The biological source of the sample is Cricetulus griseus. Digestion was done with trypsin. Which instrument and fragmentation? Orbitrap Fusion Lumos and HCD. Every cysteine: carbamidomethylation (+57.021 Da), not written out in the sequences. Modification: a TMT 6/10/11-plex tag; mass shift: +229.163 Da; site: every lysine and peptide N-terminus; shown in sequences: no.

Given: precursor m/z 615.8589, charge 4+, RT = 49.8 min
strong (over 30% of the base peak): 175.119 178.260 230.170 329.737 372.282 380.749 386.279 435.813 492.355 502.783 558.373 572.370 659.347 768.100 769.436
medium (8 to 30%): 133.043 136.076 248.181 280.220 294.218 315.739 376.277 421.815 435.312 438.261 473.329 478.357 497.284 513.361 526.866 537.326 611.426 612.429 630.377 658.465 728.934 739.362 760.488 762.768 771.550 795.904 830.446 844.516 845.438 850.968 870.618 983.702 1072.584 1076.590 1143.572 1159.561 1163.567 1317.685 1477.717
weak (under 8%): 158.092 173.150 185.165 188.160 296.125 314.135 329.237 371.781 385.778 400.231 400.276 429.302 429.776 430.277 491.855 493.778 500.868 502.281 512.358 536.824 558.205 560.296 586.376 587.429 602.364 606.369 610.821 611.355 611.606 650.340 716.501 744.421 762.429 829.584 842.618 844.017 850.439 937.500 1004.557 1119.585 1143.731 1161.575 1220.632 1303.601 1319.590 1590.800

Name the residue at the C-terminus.
Residue: arginine (R).

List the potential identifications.
- KAIVICPTDEDLKDR, probability 99%

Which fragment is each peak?
b4^2+ (435.813), b3^2+ (386.279), whole tag (230.170), b5^2+ (492.355), y4^2+ (380.749), y1 (175.119), y6^2+ (502.783), b6^2+ (572.370), b2^2+ (329.737), y9^2+ (659.347), y10^2+ (739.362), y9 (1317.685), b4 (870.618), b5 (983.702), y5^2+ (438.261), y11^2+ (795.904), b9^2+ (728.934), b3 (771.550), b1^2+ (294.218), y12^2+ (845.438), imm. C(cam) (133.043), y3-NH3 (630.377), b11^2+ (850.968), b2 (658.465), b14^3+ (762.768), y10 (1477.717), y4 (760.488), b6 (1143.731), int(DLK) (586.376), int(PTDED) (558.205), y6-H2O^2+ (493.778), b1 (587.429), y6 (1004.557), y7^2+ (560.296), int(PTD) (314.135), y8 (1220.632), y14^2+ (937.500), prec-H2O^4+ (611.355), y7 (1119.585), y8^2+ (610.821), y9-H2O^2+ (650.340), y11 (1590.800), int(PTD-H2O) (296.125), y1-NH3 (158.092), a4 (842.618), prec-NH3^4+ (611.606)
Likely also present: VALVYGQM[Oxidation]NEPPGAR, charge 3, m/z 616.33; its peaks: y4 (400.231), b2 (400.276), y5 (497.284), b3 (513.361), b4 (612.429)